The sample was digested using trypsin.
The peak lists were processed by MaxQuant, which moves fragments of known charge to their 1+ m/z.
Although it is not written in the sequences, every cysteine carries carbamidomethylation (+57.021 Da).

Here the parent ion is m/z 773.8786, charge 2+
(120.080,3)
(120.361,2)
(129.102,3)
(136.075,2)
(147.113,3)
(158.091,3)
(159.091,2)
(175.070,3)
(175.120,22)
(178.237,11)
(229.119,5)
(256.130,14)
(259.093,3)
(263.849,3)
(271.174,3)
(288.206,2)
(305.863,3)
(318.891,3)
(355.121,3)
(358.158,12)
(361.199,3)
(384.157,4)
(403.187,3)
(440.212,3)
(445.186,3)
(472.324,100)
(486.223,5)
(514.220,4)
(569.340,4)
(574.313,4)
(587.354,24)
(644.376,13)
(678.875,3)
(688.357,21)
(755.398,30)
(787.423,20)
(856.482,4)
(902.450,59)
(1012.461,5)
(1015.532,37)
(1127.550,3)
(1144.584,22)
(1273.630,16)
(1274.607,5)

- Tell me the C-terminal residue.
  R, that is, arginine.

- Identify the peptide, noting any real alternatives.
  #1 SSVEEIDVNGGVWR (firm)

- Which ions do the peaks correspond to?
  y1 +R	175.12
y2 +W	361.20
y5 +GGV	574.31
y6 +N	688.36
y7 +V	787.42
y8 +D	902.45
y9 +I	1015.53
y10 +E	1144.58
y11 +E	1273.63
b2 +SS	175.07
b4 +VE	403.19
y1-NH3	158.09
y10-NH3	1127.55
b3-H2O	256.13
b5-H2O	514.22
b10-H2O	1012.46
internal-VE	229.12
internal-EE	259.09
immonium W	159.09

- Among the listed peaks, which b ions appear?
  b2 and b4.

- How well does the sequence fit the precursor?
  The calculated m/z is 773.8784, so the error is +0.2 ppm.